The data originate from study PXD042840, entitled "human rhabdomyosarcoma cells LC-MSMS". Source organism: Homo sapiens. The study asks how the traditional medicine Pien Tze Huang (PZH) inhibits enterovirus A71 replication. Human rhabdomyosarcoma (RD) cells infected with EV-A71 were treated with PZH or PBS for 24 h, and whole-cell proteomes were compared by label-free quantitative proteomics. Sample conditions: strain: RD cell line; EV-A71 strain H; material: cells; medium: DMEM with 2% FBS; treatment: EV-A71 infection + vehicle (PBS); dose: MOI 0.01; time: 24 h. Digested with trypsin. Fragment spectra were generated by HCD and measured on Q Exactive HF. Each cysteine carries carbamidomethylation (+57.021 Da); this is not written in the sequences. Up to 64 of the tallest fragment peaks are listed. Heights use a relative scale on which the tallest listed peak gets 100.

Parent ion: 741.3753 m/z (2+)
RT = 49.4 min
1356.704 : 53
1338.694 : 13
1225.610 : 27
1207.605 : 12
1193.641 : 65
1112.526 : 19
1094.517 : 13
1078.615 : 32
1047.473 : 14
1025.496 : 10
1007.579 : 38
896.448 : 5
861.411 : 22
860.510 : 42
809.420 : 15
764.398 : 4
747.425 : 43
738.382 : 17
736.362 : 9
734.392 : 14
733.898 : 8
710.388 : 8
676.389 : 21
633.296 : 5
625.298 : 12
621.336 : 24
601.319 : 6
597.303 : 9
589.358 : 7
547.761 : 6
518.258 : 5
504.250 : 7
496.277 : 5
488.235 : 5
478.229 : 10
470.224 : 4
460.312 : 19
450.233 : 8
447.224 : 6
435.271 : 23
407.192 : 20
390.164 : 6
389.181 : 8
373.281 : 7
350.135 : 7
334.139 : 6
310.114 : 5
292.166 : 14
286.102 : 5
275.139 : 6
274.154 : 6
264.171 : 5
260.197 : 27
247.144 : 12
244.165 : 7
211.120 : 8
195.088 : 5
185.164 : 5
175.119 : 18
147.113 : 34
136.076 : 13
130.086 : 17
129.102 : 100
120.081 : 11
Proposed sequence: ARFEELN[+0.9840]ADLFR - 85%
PTMs: deamidation on N7; Elemental formula: C66H100N18O21; Theoretical neutral mass: 1480.7310 Da; Precursor error: +3.4 ppm; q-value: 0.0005
Peak assignments: 120.081 imm F, 175.119 y1, 211.120 b2-NH3, 435.271 y3, 621.336 y5, 633.296 b5, 736.362 y6, 861.411 b7, 1047.473 b9